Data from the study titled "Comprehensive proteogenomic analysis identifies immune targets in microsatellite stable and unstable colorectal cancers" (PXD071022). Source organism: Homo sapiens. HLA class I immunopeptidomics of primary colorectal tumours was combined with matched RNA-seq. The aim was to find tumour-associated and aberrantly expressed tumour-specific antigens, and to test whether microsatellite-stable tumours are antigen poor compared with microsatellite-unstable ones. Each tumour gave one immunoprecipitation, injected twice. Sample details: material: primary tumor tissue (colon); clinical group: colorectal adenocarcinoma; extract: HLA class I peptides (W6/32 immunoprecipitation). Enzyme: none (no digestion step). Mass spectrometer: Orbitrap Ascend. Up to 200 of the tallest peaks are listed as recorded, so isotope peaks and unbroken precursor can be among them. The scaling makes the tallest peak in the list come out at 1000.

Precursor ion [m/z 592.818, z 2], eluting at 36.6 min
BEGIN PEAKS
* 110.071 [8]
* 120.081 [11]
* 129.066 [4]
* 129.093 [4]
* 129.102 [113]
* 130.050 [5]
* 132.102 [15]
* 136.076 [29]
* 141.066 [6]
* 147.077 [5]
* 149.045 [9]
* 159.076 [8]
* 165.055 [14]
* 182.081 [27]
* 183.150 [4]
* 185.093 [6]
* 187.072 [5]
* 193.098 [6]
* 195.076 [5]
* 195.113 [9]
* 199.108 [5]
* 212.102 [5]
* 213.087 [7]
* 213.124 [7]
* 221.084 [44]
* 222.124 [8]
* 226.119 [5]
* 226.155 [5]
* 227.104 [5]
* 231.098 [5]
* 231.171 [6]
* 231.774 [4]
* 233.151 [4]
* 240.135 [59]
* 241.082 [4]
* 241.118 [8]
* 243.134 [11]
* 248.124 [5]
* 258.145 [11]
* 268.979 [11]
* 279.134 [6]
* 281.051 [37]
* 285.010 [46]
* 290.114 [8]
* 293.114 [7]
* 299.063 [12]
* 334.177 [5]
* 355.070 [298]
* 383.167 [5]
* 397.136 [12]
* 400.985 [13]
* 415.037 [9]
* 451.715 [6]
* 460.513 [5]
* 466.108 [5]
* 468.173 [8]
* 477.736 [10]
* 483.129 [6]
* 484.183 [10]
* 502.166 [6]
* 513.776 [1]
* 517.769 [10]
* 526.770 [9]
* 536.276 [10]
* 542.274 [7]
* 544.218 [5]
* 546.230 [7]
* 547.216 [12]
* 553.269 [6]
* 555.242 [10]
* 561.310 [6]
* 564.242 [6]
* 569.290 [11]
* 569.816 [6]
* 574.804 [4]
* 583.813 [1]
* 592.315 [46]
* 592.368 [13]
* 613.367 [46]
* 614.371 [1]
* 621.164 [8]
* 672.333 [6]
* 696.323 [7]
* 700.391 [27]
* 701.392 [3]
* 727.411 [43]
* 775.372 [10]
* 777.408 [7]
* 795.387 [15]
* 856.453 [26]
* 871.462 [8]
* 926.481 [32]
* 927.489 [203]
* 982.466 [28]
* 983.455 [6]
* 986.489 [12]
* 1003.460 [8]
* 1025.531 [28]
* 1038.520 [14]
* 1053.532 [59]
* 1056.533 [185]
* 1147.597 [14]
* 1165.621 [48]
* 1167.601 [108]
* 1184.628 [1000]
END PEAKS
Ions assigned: 132.102 (y1); 231.171 (y2); 240.135 (b2-H2O); 241.118 (b2-NH3); 258.145 (b2); 477.736 (b8++); 555.242 (b5-NH3); 583.813 (parent-H2O++); 613.367 (y5); 614.371 (y5 M+1); 727.411 (y6); 856.453 (y7); 927.489 (y8); 1038.520 (y9-H2O); 1053.532 (b9); 1056.533 (y9); 1184.628 (parent)
ID: KEAENPREVL
Match probability: 0.99
Could also be: none in contention
Formula: C50H85N15O18; Theoretical neutral mass: 1183.6197 Da; Intensity explained: 54%; Backbone bonds with an ion: 7 of 9; Source protein: Splicing factor 3A subunit 1 (SF3A1, Q15459); Location: 231-240; Residues the ladder does not order: P6-E8